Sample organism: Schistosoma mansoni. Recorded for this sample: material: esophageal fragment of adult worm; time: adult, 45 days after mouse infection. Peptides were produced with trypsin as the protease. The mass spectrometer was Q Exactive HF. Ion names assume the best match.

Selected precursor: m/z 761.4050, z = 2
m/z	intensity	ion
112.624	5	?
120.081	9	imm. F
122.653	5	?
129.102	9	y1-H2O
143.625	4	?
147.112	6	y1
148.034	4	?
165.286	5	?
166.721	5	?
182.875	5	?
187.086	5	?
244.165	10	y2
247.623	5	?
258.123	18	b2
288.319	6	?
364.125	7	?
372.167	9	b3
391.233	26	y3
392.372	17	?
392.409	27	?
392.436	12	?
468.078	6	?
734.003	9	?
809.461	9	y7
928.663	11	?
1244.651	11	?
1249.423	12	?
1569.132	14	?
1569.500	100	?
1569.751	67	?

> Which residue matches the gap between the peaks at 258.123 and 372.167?
Observed 114.044, residue mass 114.043, matched to asparagine (N).

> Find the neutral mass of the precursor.
1520.795 Da; that is (m/z − 1.00728) times 2.

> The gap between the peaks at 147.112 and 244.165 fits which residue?
That is a gap of 97.053, so it matches proline (P) (residue mass 97.053).

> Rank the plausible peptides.
AWNLLDGTFIFPK 99%

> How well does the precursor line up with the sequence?
Against the calculated m/z of 761.4087, the error is -4.8 ppm.

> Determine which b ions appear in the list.
b2 and b3.